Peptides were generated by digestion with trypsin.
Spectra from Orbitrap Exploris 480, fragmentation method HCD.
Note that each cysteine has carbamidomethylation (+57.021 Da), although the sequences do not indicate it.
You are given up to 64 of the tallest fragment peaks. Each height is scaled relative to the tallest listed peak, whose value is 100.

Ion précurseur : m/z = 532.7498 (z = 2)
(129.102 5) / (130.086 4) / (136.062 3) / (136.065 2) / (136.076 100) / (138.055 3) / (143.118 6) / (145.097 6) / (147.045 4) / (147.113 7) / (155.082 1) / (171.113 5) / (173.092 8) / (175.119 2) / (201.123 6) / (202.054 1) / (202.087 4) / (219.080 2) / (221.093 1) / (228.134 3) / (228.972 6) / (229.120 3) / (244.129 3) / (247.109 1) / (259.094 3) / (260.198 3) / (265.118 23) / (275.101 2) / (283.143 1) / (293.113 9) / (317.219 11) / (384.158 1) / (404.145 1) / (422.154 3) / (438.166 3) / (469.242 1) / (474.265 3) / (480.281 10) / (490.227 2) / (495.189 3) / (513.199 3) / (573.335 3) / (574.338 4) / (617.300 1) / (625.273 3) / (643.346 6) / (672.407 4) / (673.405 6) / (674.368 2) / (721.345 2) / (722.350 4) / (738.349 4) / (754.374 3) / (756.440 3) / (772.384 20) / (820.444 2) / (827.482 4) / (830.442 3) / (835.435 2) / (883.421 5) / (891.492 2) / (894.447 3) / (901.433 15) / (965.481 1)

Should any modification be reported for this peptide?
None.

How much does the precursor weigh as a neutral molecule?
With 1.00728 as the proton mass, (m/z − 1.00728) × 2 = 1063.485 Da.

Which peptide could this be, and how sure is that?
YEEYYGIK
Posterior probability: 99%

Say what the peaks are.
147.113 -> y1+ +K, 260.198 -> y2+ +I, 317.219 -> y3+ +G, 480.281 -> y4+ +Y, 643.346 -> y5+ +Y, 772.384 -> y6+ +E, 901.433 -> y7+ +E, 293.113 -> b2+ +YE, 422.154 -> b3+ +E, 129.102 -> y1-H2O+, 130.086 -> y1-NH3+, 754.374 -> y6-H2O+, 883.421 -> y7-H2O+, 275.101 -> b2-H2O+, 404.145 -> b3-H2O+, 265.118 -> a2+, 143.118 -> int. GI-CO, 171.113 -> int. GI, 221.093 -> int. YG, 259.094 -> int. EE, 384.158 -> int. YYG, 513.199 -> int. EYYG, 136.076 -> Imm-Y
Another precursor seems to contribute: TAAM(ox)VVAVER (2+), giving 173.092 -> b2+, 175.119 -> y1+, 244.129 -> b3+, 474.265 -> y4+, 573.335 -> y5+, 672.407 -> y6+